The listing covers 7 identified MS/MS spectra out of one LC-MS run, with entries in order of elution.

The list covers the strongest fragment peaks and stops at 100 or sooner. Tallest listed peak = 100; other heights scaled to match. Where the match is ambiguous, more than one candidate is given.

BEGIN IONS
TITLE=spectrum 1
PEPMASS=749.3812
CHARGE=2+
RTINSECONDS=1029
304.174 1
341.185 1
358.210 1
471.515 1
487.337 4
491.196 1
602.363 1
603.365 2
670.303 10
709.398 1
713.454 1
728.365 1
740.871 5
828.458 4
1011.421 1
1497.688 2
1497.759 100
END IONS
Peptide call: FRHNDPEDLAKR
Certainty: strong, 90%
Close rivals: none close
Chemical formula: C64H100N22O20
Bond coverage: 4 of 11
Organism: Caulobacter vibrioides
Precursor neutral mass: 1496.748 Da
Peak identities: 487.337 -> y4 | 602.363 -> y5 | 828.458 -> y7 | 304.174 -> b2 | 670.303 -> b5 | 1011.421 -> b8 | 740.871 -> p-NH3++ | 1497.759 -> p

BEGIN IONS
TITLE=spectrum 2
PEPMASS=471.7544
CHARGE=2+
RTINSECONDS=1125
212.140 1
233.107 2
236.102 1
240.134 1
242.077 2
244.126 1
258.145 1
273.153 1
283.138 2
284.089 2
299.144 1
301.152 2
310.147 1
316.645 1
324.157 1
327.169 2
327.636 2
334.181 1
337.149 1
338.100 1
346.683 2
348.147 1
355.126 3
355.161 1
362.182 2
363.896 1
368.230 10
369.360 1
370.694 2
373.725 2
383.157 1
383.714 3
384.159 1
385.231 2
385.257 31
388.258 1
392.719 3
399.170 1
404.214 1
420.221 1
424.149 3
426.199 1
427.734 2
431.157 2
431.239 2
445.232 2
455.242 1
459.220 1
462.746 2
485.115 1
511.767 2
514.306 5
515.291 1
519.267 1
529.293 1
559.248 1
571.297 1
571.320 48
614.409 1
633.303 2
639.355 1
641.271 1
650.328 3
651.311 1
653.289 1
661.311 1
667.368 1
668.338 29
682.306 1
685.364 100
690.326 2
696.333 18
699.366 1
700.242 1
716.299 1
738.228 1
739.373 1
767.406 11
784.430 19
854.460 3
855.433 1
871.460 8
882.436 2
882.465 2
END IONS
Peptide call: ASVNGEPLR
Certainty: very strong, 99%
Close rivals: none close
Chemical formula: C39H67N13O14
Bond coverage: 6 of 8
Organism: Caulobacter vibrioides
Precursor neutral mass: 941.494 Da
Peak identities: 385.257 -> y3 | 514.306 -> y4 | 571.320 -> y5 | 685.364 -> y6 | 784.430 -> y7 | 392.719 -> y7++ | 871.460 -> y8 | 258.145 -> b3 | 368.230 -> y3-NH3 | 668.338 -> y6-NH3 | 334.181 -> y6-H2O++ | 767.406 -> y7-NH3 | 383.714 -> y7-H2O++ | 240.134 -> b3-H2O | 355.161 -> b4-NH3 | 462.746 -> p-H2O++ | 283.138 -> int(SVN-H2O) | 301.152 -> int(SVN)

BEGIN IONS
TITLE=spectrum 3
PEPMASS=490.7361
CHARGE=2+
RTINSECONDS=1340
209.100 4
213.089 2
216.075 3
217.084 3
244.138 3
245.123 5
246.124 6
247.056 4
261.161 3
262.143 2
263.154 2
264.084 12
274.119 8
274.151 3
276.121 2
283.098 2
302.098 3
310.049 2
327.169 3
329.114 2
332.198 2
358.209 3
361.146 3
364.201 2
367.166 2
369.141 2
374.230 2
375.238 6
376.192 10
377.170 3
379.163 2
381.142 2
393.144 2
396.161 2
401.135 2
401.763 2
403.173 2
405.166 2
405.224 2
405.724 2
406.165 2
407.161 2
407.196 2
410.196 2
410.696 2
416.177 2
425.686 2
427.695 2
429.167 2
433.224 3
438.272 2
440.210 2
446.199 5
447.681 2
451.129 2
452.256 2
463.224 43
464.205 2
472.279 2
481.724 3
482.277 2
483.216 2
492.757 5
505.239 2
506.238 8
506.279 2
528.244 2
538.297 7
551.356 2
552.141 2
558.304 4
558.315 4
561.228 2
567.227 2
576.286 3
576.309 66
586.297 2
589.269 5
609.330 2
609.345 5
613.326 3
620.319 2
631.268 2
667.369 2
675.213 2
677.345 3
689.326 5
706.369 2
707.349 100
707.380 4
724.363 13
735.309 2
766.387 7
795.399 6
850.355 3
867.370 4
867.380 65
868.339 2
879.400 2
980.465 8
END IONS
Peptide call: IC[+57.0215]MISNSR
Certainty: very strong, 99%
Close rivals: none close
Chemical formula: C38H69N13O13S2
Bond coverage: 5 of 7
Organism: Caulobacter vibrioides
Precursor neutral mass: 979.458 Da
Peak identities: 376.192 -> y3 | 463.224 -> y4 | 576.309 -> y5 | 707.349 -> y6 | 867.380 -> y7 | 274.119 -> b2 | 405.166 -> b3 | 244.138 -> y2-H2O | 245.123 -> y2-NH3 | 446.199 -> y4-NH3 | 558.304 -> y5-H2O | 850.355 -> y7-NH3 | 425.686 -> y7-NH3++ | 246.124 -> a2 | 377.170 -> a3 | 481.724 -> p-H2O++ | 980.465 -> p

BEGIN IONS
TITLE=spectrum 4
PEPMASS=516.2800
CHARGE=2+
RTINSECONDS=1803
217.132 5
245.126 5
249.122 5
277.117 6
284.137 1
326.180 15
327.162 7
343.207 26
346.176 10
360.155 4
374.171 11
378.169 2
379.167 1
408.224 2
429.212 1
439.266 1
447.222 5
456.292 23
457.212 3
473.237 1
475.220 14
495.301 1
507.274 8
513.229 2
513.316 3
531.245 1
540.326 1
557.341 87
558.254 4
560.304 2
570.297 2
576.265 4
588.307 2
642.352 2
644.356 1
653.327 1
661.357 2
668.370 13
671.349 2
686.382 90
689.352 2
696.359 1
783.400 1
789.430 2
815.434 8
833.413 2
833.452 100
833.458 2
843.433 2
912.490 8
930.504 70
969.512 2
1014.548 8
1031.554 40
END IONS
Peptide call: TPFETLPAR
Certainty: very strong, 99%
Close rivals: none close
Chemical formula: C47H74N12O14
Bond coverage: 6 of 8
Organism: Caulobacter vibrioides
Precursor neutral mass: 1030.545 Da
Peak identities: 343.207 -> y3 | 456.292 -> y4 | 557.341 -> y5 | 686.382 -> y6 | 833.452 -> y7 | 930.504 -> y8 | 346.176 -> b3 | 475.220 -> b4 | 576.265 -> b5 | 689.352 -> b6 | 326.180 -> y3-NH3 | 439.266 -> y4-NH3 | 668.370 -> y6-H2O | 815.434 -> y7-H2O | 408.224 -> y7-H2O++ | 912.490 -> y8-H2O | 457.212 -> b4-H2O | 558.254 -> b5-H2O | 447.222 -> a4 | 661.357 -> a6 | 507.274 -> p-H2O++ | 1031.554 -> p | 217.132 -> int(PF-CO) | 245.126 -> int(PF) | 249.122 -> int(FE-CO) | 277.117 -> int(FE) | 360.155 -> int(FET-H2O) | 374.171 -> int(PFE) | 378.169 -> int(FET) | 588.307 -> int(PFETL)

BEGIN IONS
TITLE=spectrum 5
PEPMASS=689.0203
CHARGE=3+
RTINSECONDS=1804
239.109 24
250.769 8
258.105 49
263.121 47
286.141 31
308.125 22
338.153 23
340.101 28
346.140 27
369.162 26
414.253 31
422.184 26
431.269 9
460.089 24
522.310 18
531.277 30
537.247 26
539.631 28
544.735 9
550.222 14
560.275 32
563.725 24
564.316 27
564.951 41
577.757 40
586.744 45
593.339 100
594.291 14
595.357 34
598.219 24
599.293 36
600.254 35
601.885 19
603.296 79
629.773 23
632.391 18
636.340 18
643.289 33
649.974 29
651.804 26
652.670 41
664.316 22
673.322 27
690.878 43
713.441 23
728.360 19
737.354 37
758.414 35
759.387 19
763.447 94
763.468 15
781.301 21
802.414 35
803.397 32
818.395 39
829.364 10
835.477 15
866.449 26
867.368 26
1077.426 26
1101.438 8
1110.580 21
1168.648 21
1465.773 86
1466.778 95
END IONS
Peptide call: LNFSHGAHETHAAVYAAIR
Certainty: strong, 90%
Close rivals: none close
Chemical formula: C92H137N29O26
Bond coverage: 5 of 18
Organism: Caulobacter vibrioides
Precursor neutral mass: 2064.039 Da
Peak identities: 593.339 -> y5 | 763.447 -> y7 | 1466.778 -> y14 | 802.414 -> y15++ | 599.293 -> b5 | 651.804 -> b12++ | 818.395 -> b15++ | 643.289 -> b12-NH3++

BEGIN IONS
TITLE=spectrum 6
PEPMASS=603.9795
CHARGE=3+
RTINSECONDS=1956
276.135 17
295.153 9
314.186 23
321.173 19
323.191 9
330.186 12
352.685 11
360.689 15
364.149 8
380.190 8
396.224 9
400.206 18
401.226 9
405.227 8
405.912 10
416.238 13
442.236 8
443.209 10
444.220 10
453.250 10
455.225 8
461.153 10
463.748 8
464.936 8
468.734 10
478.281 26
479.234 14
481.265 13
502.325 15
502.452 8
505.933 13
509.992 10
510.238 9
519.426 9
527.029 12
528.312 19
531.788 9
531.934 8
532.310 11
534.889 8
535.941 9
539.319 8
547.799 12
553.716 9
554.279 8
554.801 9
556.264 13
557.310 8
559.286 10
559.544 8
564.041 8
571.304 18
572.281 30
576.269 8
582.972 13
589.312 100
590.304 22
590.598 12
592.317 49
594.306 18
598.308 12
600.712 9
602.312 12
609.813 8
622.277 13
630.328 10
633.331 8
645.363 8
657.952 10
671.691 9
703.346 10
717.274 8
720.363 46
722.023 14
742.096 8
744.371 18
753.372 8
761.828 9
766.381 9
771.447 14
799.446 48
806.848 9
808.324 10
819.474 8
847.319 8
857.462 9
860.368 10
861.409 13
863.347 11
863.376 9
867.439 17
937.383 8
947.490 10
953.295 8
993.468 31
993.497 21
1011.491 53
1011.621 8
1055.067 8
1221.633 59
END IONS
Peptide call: KQFGQPIGSFQLM[+15.9949]QGK
Certainty: strong, 90%
Close rivals: none close
Chemical formula: C81H128N22O23S
Bond coverage: 6 of 15
Organism: Caulobacter vibrioides
Precursor neutral mass: 1808.917 Da
Peak identities: 479.234 -> y4 | 592.317 -> y5 | 720.363 -> y6 | 360.689 -> y6++ | 867.439 -> y7 | 1011.491 -> y9 | 1221.633 -> y11 | 589.312 -> b5 | 295.153 -> b5++ | 799.446 -> b7 | 609.813 -> b11++ | 528.312 -> y5-CH4SO | 703.346 -> y6-NH3 | 468.734 -> y8-H2O++ | 947.490 -> y9-CH4SO | 993.468 -> y9-H2O | 554.279 -> y10-NH3++ | 602.312 -> y11-H2O++ | 444.220 -> b4-NH3 | 571.304 -> b5-H2O | 572.281 -> b5-NH3 | 463.748 -> b9-NH3++ | 771.447 -> a7 | 598.308 -> p-NH3+++ | 396.224 -> int(GQPI) | 630.328 -> int(PIGSFQ)

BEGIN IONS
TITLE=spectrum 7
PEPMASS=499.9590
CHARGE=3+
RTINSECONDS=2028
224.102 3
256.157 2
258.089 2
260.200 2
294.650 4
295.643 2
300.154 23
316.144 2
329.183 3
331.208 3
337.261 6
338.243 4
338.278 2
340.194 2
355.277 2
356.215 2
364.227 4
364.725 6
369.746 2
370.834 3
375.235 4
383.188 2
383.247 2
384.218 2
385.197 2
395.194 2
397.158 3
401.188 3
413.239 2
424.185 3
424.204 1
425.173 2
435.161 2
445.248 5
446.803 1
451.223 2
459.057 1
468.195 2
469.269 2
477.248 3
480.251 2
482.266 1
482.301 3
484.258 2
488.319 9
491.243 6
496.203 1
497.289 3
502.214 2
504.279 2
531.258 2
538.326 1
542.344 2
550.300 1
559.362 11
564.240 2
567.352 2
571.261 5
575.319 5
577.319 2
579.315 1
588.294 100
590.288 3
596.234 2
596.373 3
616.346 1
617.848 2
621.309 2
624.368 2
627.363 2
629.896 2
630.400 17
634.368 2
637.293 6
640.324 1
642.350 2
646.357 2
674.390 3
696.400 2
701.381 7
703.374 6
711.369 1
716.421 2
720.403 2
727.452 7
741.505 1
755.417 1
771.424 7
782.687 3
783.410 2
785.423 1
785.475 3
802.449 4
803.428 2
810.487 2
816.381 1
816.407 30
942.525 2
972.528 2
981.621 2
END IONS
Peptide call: KILETEGPAALSLR
Certainty: strong, 90%
Close rivals: none close
Chemical formula: C66H116N18O21
Bond coverage: 6 of 13
Organism: Caulobacter vibrioides
Precursor neutral mass: 1496.855 Da
Peak identities: 375.235 -> y3 | 488.319 -> y4 | 559.362 -> y5 | 630.400 -> y6 | 727.452 -> y7 | 364.227 -> y7++ | 355.277 -> b3 | 771.424 -> b7 | 384.218 -> y8-NH3++ | 337.261 -> b3-H2O | 338.243 -> b3-NH3 | 567.352 -> b5-H2O | 696.400 -> b6-H2O
Probably co-isolated: ALDIPC[+57.0215]VGR (2+, m/z 500.77): 300.154 -> b3 | 331.208 -> y3 | 413.239 -> b4 | 491.243 -> y4 | 588.294 -> y5 | 701.381 -> y6 | 816.407 -> y7

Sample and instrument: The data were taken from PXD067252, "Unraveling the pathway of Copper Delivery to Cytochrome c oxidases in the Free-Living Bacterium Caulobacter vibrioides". The sample comes from Caulobacter vibrioides NA1000. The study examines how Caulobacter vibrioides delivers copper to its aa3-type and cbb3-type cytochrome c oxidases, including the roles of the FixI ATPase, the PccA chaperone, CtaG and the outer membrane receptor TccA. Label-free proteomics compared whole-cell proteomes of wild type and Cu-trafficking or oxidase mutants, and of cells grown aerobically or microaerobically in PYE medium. Digest: trypsin. Source instrument: timsTOF Pro.